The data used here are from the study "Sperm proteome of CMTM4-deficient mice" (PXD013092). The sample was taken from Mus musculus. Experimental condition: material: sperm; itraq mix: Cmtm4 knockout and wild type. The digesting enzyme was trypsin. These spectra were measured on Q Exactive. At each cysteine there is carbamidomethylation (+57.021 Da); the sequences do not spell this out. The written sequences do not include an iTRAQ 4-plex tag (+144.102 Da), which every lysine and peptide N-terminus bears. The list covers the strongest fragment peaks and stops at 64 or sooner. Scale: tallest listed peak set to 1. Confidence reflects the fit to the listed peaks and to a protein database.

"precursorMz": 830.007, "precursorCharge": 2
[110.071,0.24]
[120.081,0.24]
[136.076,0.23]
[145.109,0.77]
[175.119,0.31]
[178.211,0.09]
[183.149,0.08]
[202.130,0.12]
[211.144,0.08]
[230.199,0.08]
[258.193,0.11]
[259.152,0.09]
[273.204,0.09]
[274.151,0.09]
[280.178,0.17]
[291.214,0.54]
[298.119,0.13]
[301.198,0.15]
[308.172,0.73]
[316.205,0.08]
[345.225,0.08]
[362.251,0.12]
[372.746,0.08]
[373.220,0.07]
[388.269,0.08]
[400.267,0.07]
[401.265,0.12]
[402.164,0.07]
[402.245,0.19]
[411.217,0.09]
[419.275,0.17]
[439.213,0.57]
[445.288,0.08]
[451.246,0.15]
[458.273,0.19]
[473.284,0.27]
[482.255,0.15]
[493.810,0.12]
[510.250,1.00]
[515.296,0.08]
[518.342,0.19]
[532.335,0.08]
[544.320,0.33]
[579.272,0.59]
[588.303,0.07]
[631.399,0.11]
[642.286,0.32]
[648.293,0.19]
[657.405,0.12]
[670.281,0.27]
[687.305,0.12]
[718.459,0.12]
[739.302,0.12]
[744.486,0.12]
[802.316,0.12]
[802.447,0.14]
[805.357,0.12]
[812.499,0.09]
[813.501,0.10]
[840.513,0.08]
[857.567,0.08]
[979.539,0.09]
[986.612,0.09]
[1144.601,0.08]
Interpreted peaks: y1 = 291.214 | y2 = 419.275 | y3 = 518.342 | y5 = 718.459 | b1 = 258.193 | b2 = 345.225 | b3 = 473.284 | b4 = 544.320 | b5 = 657.405 | y1-H2O = 273.204 | y2-H2O = 401.265 | y2-NH3 = 402.245 | a1 = 230.199 | a3 = 445.288 | cleaved tag = 145.109
Suggested sequence: LSQALGNITVVQK, 99%
Chemical formula: C68[13C]6H131N19[15N]2O21 | Calculated monoisotopic mass: 1657.9970 Da | Explained intensity: 27% | Bond coverage: 9 of 12 | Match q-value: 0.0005 | Species: Mus musculus